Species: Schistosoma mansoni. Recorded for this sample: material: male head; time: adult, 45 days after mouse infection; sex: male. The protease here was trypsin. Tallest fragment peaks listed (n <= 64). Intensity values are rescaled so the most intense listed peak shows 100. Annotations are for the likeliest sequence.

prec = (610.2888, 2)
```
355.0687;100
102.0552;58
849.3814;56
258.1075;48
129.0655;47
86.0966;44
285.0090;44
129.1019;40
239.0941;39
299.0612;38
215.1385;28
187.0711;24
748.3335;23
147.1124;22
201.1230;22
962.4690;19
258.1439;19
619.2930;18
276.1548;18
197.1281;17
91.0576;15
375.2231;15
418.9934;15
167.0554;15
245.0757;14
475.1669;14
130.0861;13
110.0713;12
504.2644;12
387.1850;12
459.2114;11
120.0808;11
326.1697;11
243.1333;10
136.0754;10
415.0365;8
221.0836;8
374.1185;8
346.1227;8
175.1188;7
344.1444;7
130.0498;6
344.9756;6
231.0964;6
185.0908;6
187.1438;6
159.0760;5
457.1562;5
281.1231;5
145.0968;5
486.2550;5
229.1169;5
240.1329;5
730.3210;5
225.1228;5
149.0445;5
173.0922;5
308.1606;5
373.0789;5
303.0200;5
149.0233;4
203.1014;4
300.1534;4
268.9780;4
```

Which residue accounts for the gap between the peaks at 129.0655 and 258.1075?
Gap of 129.0420 observed, consistent with residue mass 129.0426 for glutamate (E).

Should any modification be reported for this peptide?
No modification to report.

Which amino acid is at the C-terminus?
K = lysine.

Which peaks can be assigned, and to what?
147.1124 = y1; 276.1548 = y2; 375.2231 = y3; 504.2644 = y4; 619.2930 = y5; 748.3335 = y6; 849.3814 = y7; 962.4690 = y8; 129.0655 = b2; 258.1075 = b3; 129.1019 = y1-H2O; 130.0861 = y1-NH3; 258.1439 = y2-H2O; 486.2550 = y4-H2O; 730.3210 = y6-H2O; 300.1534 = internal GEL; 344.1444 = internal DEV; 346.1227 = internal TED; 374.1185 = internal EDE; 475.1669 = internal TEDE; 86.0966 = imm. L/I; 102.0552 = imm. E

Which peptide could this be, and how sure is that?
  AGELTEDEVEK [0.99]

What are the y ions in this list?
y1, y2, y3, y4, y5, y6, y7 and y8.

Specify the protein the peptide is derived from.
Small ribosomal subunit protein uS13 (G4VH28), residues 56 to 66.